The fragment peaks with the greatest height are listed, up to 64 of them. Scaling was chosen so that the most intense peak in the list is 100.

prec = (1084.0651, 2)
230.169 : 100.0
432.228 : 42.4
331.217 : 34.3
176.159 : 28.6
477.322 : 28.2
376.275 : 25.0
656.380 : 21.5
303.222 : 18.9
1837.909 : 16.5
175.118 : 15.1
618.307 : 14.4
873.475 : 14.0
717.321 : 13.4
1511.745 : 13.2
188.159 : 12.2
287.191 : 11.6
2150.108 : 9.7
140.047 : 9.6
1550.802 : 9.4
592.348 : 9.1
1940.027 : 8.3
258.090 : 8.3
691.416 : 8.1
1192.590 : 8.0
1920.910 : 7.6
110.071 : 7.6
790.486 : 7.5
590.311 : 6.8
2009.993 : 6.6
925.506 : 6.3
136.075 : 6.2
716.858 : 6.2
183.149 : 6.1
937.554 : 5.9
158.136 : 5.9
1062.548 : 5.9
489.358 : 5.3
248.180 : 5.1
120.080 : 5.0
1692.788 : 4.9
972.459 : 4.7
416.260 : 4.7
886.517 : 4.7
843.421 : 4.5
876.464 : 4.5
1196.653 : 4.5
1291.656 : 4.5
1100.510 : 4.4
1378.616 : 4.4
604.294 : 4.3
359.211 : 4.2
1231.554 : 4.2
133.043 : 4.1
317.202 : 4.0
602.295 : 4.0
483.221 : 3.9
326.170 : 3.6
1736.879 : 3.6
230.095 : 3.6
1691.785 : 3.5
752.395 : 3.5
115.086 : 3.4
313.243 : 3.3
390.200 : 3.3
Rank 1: [TMT6plex]-TPLDGYVGFDTVQEQIR
Conf.: 90%
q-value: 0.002
Species: Nematostella vectensis
Precursor neutral mass: 2166.116 Da
Residues whose order the peaks leave open: P2-D4, G5-Y6, G8-D10, T11-E14, Q15-I16
Peak labels: whole tag (230.17); b1 (331.22); b4 (656.38); a1 (303.22); y1 (175.12); y7 (873.48); y13 (1511.75); y10 (1192.59); Y immonium (136.08); F immonium (120.08); y3 (416.26); b6 (876.46); y11 (1291.66); internal-PLD (326.17)

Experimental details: This sample is of Nematostella vectensis origin. Sample conditions: material: decellularized mesoglea (extracellular matrix). Protease: trypsin. Instrument | Q Exactive.